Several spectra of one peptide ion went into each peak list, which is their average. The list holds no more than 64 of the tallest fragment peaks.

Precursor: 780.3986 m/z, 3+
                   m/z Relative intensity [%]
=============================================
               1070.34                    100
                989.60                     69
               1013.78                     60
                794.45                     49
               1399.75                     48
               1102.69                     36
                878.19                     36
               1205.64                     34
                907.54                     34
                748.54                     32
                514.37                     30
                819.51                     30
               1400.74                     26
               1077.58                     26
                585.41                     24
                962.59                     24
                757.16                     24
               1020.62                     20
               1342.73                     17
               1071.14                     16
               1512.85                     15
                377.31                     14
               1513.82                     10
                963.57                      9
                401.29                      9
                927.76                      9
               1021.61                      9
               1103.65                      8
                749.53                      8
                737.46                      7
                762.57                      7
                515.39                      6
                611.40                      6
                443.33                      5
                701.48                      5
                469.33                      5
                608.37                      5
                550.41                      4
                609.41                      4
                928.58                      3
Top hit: TVLDGVELLGHQDTLYAHAMR
Match probability: 0.99
Share of listed intensity explained: 64%; Bond coverage: 12 of 20
Marked peaks: 1070.34 -> y19 2+; 1013.78 -> y18 2+; 1399.75 -> y12; 878.19 -> y15 2+ or b16 2+; 1205.64 -> y10; 748.54 -> y6; 514.37 -> y4; 1400.74 -> y12 13C; 1077.58 -> y9; 585.41 -> y5 or b6; 962.59 -> y8; 757.16 -> y13 2+; 1342.73 -> y11; 1512.85 -> y13; 377.31 -> y3; 1513.82 -> y13 13C; 963.57 -> y8 13C; 401.29 -> a4; 927.76 -> y16 2+; 749.53 -> y6 13C; 515.39 -> y4 13C; 469.33 -> b5-NH3

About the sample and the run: Species: Zea mays. Peptide fragmentation: HCD. Low-resolution MS/MS; allow 0.5 m/z on fragment masses.